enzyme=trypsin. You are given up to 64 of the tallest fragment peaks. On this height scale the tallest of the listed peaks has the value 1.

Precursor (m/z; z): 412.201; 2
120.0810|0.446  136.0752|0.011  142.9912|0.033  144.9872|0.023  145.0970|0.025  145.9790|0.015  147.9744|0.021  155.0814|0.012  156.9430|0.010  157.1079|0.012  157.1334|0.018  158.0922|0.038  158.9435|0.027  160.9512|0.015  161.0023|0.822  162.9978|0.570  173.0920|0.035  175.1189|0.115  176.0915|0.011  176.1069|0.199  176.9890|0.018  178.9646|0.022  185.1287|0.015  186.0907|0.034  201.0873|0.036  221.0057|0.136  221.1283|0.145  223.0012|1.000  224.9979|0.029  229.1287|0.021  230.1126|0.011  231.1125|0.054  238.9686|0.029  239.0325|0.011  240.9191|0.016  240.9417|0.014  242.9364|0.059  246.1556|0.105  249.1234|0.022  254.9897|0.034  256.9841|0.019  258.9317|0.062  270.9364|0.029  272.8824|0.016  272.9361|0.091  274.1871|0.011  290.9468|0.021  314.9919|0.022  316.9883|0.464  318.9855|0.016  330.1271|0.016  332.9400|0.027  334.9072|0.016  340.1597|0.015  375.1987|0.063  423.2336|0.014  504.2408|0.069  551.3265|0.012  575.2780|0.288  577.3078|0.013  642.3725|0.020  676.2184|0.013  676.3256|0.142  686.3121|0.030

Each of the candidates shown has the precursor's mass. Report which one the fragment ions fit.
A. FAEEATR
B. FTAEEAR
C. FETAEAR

Answer: B

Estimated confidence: 99%
Peak labels: 120.0810: immonium F, 157.1079: y1-H2O, 158.0922: y1-NH3, 175.1189: y1, 221.1283: a2, 229.1287: y2-NH3, 231.1125: b2-H2O, 246.1556: y2, 249.1234: b2, 330.1271: int. AEE, 375.1987: y3, 504.2408: y4, 575.2780: y5, 676.3256: y6